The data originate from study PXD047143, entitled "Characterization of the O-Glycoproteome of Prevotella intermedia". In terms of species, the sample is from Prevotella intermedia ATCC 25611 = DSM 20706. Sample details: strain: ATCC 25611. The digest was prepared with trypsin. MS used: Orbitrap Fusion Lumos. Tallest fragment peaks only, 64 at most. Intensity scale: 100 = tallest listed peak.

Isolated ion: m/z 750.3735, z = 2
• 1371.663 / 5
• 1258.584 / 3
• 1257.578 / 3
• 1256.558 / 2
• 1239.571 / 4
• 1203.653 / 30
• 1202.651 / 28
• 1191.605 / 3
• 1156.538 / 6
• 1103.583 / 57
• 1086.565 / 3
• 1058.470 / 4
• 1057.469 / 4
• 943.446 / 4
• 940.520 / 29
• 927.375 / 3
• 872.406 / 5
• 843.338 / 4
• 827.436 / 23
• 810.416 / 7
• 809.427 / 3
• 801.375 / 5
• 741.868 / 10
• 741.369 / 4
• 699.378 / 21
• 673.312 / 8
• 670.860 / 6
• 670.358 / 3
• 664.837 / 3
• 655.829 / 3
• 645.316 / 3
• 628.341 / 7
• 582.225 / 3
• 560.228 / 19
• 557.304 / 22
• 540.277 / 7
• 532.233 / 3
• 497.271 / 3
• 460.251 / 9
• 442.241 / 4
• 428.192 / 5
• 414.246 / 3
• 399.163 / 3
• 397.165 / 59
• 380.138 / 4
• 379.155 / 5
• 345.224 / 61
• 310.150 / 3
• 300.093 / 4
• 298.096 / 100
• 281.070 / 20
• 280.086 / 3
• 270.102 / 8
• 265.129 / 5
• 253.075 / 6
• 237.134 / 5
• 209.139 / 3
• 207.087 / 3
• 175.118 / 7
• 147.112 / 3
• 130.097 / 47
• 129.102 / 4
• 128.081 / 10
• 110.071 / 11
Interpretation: C[Carbamidomethyl]HVYLQAAPN[Deamidated]GIR
Chance of being right: 0.99
Formula: C65H102N20O19S; Precursor mass error: -1.8 ppm; Bond coverage: 11 of 12
Labelled peaks: Imm-H (110.071), y1 (175.118), internal HV-CO (209.139), internal HV (237.134), a2 (270.102), b2-H2O (280.086), b2 (298.096), y3 (345.224), b3-H2O (379.155), b3 (397.165), b7-NH3++ (428.192), y4-H2O (442.241), y4 (460.251), a4 (532.233), y5-NH3 (540.277), y5 (557.304), b4 (560.228), y6 (628.341), a5 (645.316), y12++ (670.358), b5 (673.312), y7 (699.378), precursor-H2O++ (741.369), b6 (801.375), y8-NH3 (810.416), y8 (827.436), b7 (872.406), y9 (940.520), b8 (943.446), y10-NH3 (1086.565), y10 (1103.583), y11 (1202.651), y11 M+1 (1203.653)